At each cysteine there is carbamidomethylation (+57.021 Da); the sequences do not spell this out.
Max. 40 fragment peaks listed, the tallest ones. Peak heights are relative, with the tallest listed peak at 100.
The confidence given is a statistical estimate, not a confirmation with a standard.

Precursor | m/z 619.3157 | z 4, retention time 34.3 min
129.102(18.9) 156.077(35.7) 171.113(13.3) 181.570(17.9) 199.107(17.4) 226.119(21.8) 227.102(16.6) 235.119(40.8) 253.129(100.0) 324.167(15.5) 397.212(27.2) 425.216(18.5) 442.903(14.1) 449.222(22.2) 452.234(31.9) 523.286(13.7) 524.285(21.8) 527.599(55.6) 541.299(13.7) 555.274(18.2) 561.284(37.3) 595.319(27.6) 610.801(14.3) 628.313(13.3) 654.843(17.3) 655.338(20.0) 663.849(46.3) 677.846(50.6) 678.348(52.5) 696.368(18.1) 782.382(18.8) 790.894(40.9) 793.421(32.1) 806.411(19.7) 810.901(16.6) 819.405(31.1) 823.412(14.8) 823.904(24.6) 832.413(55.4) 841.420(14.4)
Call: RERDSERAPASVPETPTAVTAPH
Probability correct: 99%
Mods: none; Monoisotopic mass: 2473.2310 Da; Precursor error: +1.1 ppm; Bonds covered: 11 of 22; Protein match: Phosphatidylserine lipase ABHD16A (ABHD16A, O95870); Taxon: Homo sapiens; Precursor neutral mass: 2473.234 Da; Peptide ends: one end was not made by the enzyme; Order taken from the database: R1-S11, P13-E14
Peak assignments: 156.077 is y1, 171.113 is internal-AV, 199.107 is internal-TP, 227.102 is internal-PE, 235.119 is y2-H2O, 253.129 is y2, 324.167 is y3, 397.212 is y8++, 425.216 is y4, 452.234 is b12+++, 524.285 is y5, 527.599 is b14+++, 541.299 is internal-PTAVTA, 561.284 is b15+++, 595.319 is y6, 628.313 is b11++, 677.846 is b12++, 678.348 is b12++ 13C, 696.368 is y7, 782.382 is b14-NH3++, 790.894 is b14++, 793.421 is y8, 832.413 is b15-H2O++, 841.420 is b15++

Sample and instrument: Derived from Homo sapiens. Sarkosyl-insoluble, pronase-treated TDP-43 filaments dissolved in HFIP, reduced, alkylated, chymotrypsin-digested, STAGE-tip fractionated; nanoLC C18 (HSS T3) on Orbitrap Eclipse, DDA HCD MS2. Protein cleavage by chymotrypsin. Data were collected with HCD fragmentation on Orbitrap Eclipse.